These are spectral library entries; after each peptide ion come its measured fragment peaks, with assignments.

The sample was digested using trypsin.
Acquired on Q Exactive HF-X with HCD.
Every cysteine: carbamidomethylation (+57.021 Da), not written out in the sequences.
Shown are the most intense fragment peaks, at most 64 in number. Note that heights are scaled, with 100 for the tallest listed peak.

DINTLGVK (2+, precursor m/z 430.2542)
129.10   4% "y_1-H2O" / 130.09   3% "y_1-NH3" / 133.06   1% / 141.10   4% / 147.12   6% "y_1"
156.10   5% / 183.12   4% / 184.10   1% / 198.09   1% "int. NT-H2O" / 201.13   100% "a_2"
216.10   3% "int. NT" / 229.12   7% "b_2" / 246.18   2% "y_2" / 272.16   1% "int. TLG" / 303.21   10% "y_3"
311.18   1% "int. INT-H2O" / 329.19   1% "int. INT" / 369.18   2% / 386.21   6% "int. NTLG" / 416.29   6% "y_4"
440.26   1% / 457.28   1% / 467.27   2% / 468.25   1% / 485.28   2%
517.34   8% "y_5" / 613.38   5% "y_6-H2O" / 614.36   10% "y_6-NH3" / 631.39   44% "y_6" / 754.46   2%
Probability correct: 99%

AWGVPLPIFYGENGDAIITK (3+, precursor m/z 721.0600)
102.06   8% "imm. E" / 103.06   9% / 120.08   84% "imm. F" / 129.10   17% "y_1-H2O" / 130.07   16%
130.09   11% "y_1-NH3" / 132.08   11% / 133.09   11% / 136.08   90% "imm. Y" / 147.12   29% "y_1"
159.09   8% "imm. W" / 169.14   9% / 173.13   15% / 183.15   67% "int. PL-CO" / 187.07   10% "int. GE"
187.09   31% / 198.09   26% / 201.13   16% / 203.09   10% / 211.15   60% "int. PL"
217.14   17% / 230.13   30% "a_2" / 243.28   14% / 245.13   12% / 248.16   40% "y_2"
254.15   9% "int. GVP" / 258.13   83% "b_2" / 283.15   22% / 300.94   57% / 308.20   17% "int. PLP"
315.15   100% "b_3" / 358.22   30% "int. PIF" / 361.25   40% "y_3" / 374.18   21% / 386.22   53% "a_4"
393.29   9% / 414.22   33% "b_4" / 419.50   11% / 421.29   23% "int. PLPI" / 474.34   14% "y_4"
485.28   8% / 492.26   14% / 493.28   8% / 521.28   9% "int. PIFY" / 530.27   9%
545.37   18% "y_5" / 568.36   19% "int. PLPIF" / 582.29   9% "y_11-NH3++" / 624.36   43% "b_6" / 717.43   25% "y_7"
769.41   37% "y_14++" / 831.46   32% "y_8" / 834.49   23% / 835.50   14% / 960.51   13% "y_9"
969.55   37% / 981.55   11% / 982.55   13% / 1000.50   10% "y_10-NH3" / 1017.54   65% "y_10"
1034.56   8% / 1180.60   40% "y_11" / 1327.66   32% "y_12" / 1537.81   11% "y_14"
Probability correct: 99%